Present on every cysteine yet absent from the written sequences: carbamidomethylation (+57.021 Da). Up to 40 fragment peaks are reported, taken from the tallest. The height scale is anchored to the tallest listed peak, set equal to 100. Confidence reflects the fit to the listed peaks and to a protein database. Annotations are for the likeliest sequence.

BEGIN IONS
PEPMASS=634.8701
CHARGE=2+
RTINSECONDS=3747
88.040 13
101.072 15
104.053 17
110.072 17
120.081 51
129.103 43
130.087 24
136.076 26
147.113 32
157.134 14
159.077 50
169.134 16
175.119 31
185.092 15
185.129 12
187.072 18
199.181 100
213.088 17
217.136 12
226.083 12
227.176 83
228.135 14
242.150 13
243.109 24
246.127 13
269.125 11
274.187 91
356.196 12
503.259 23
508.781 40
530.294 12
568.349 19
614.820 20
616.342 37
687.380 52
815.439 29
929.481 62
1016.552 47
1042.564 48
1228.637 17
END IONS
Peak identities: 88.04 = D immonium, 101.07 = Q immonium, 157.13 = int. AI-CO, 175.12 = y1, 185.13 = int. AI, 199.18 = a2, 227.18 = b2, 228.14 = int. LN, 243.11 = int. NQ, 274.19 = y2, 356.20 = int. LNQ, 503.26 = y4, 616.34 = y5, 687.38 = y6, 815.44 = y7, 929.48 = y8, 1042.56 = y9
Best match: LLLNQAINDVR
Assignment confidence: 0.99
Modifications: none | Bond coverage: 8 of 10 | Protein match: Exocyst complex component 2 (DPMN_178179, A0A9D4EEP1) | Measured neutral mass: 1267.726 Da

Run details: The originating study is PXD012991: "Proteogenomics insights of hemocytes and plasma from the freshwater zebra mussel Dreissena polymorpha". The sample was taken from Dreissena polymorpha. The protein sample was treated with trypsin for digestion. Which instrument? Q Exactive.